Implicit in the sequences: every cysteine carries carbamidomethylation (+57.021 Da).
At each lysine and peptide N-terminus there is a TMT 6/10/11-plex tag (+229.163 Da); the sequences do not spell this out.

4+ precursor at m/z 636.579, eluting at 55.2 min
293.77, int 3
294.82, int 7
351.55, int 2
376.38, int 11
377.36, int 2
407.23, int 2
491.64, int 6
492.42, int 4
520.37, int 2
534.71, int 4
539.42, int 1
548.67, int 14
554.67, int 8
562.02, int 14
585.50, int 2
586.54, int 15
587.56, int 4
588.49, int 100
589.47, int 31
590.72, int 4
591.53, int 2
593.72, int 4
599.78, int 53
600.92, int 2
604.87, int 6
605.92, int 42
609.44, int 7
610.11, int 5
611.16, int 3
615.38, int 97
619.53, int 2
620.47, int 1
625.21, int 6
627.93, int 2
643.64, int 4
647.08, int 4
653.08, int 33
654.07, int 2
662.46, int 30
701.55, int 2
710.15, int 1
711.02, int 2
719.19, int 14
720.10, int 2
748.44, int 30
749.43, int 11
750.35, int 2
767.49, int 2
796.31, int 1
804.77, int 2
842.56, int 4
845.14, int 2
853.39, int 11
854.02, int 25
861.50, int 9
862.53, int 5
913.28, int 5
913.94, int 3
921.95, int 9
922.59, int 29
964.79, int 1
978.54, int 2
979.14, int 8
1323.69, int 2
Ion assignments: 376.38 y1 +K | 588.49 y3 +PD | 294.82 y3^2+ | 701.55 y4 +I | 351.55 y4^2+ | 554.67 y8^2+ | 562.02 y13^3+ | 599.78 y14^3+ +I | 748.44 b5 | 861.50 b6 +I | 1323.69 b10 | 662.46 b10^2+ | 719.19 b11^2+ +I | 853.39 b14^2+ +PGD | 921.95 b15^2+ +H | 978.54 b16^2+ +I | 653.08 b16^3+ | 615.38 b4-H2O or b15^3+ | 377.36 y1 isotope | 589.47 y3 isotope | 749.43 b5 isotope | 862.53 b6 isotope
Best hit: NSSDDIPNNHIPGDHIPDK
Assignment confidence: secure
Calculated monoisotopic mass: 2542.2818 Da; Intensity explained: 67%; Source protein: Exonuclease 1 (EXO1, Q9UQ84); Protein positions: 558-576; Order not shown by the fragments: N1-D5, P7-H10, P12-D14, P17-D18

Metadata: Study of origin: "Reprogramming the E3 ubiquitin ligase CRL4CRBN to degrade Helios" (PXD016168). The sample comes from Homo sapiens. Conditions of this sample: run type: fraction series; strain: Jurkat; material: cells; health: T-cell acute lymphoblastic leukemia cell line; time: 4 hours; tmt channels: vehicle (DMSO) x3, ALV1 1 µM, ALV2 1 µM; fraction: 20. Peptides were generated by digestion with trypsin. Note that the data were acquired on Orbitrap Fusion Lumos with CID fragmentation. Fragments were measured at unit resolution, so match them within 0.5 m/z.